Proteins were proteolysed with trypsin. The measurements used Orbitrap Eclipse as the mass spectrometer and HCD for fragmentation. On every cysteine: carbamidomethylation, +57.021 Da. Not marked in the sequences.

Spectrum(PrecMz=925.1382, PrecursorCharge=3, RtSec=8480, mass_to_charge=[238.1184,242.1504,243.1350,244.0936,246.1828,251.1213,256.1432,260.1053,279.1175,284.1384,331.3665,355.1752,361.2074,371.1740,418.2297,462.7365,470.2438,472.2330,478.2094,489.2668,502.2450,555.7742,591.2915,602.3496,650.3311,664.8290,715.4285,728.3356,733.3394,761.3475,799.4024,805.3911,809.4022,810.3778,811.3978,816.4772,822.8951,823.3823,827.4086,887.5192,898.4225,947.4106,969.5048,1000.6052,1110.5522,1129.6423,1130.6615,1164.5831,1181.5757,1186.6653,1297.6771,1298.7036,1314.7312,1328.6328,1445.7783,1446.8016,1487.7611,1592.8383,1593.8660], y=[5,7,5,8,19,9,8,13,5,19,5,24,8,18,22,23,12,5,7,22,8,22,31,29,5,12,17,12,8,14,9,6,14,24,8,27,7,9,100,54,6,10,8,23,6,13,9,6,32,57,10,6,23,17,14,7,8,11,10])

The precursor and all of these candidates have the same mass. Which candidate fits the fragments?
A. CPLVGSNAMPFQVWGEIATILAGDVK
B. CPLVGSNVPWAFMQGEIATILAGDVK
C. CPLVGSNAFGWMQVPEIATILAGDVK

B
The b and y ions that match come to 14 for A, 21 for B and 13 for C.

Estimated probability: 98%
What each peak is: 242.1504 = internal LAG, 243.1350 = internal EI, 244.0936 = internal AGD, 246.1828 = y(2), 251.1213 = internal FM-CO, 256.1432 = internal PW-CO, 260.1053 = internal MQ, 279.1175 = internal FM, 284.1384 = internal PW, 355.1752 = internal PWA, 361.2074 = y(3), 371.1740 = b(3), 418.2297 = y(4), 470.2438 = b(4), 472.2330 = y(5)-NH3, 478.2094 = internal AFMQ, 489.2668 = y(5), 502.2450 = internal PWAF, 602.3496 = y(6), 715.4285 = y(7), 728.3356 = b(7), 761.3475 = internal PWAFMQ, 809.4022 = b(8)-H2O, 810.3778 = b(8)-NH3, 816.4772 = y(8), 827.4086 = b(8), 887.5192 = y(9), 1000.6052 = y(10), 1110.5522 = b(10), 1129.6423 = y(11), 1181.5757 = b(11), 1186.6653 = y(12), 1314.7312 = y(13), 1328.6328 = b(12), 1445.7783 = y(14), 1592.8383 = y(15)